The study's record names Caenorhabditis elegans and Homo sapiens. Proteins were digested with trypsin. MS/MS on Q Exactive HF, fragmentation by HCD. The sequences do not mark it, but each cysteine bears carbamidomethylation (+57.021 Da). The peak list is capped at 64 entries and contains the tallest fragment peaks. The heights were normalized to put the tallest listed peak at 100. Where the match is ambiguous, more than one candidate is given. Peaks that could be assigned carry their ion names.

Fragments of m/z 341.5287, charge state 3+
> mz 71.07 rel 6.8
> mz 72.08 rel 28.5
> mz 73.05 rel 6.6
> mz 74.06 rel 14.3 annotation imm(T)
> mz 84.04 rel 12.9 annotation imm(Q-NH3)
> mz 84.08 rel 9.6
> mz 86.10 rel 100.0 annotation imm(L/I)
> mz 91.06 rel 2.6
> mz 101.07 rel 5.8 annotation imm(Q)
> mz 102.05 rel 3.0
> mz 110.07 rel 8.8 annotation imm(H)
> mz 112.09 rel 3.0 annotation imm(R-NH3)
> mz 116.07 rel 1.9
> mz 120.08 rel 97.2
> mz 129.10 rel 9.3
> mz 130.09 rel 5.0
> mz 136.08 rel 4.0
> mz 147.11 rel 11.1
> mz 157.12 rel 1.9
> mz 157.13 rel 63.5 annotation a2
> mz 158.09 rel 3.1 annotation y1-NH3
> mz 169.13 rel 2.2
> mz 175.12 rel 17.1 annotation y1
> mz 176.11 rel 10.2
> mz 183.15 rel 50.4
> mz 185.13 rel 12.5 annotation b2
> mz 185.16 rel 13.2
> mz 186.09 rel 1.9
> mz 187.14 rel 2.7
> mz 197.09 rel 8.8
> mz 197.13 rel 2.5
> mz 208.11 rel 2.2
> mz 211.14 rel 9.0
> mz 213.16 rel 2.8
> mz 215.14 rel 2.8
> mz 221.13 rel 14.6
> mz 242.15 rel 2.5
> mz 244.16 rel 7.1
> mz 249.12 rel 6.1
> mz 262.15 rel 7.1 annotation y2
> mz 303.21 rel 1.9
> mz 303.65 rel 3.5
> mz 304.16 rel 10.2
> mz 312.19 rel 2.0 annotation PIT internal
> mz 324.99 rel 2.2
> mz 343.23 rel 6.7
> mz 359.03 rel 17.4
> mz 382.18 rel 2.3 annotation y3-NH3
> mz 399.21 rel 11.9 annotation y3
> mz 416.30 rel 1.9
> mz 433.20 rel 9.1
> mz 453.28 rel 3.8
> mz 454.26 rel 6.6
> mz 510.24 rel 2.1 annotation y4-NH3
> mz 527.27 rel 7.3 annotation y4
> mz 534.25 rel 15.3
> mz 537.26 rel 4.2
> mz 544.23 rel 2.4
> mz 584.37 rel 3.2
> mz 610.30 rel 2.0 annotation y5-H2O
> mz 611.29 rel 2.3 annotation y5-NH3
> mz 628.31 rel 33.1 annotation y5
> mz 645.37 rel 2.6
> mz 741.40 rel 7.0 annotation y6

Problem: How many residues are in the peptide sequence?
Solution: It has 9 residues.

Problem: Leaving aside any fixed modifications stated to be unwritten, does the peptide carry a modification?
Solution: No, nothing to report.

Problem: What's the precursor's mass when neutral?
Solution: Evaluating 3 × (m/z − 1.00728) gives 1021.564 Da.

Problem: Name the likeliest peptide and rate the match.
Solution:
1) ALPITQHSR [0.99]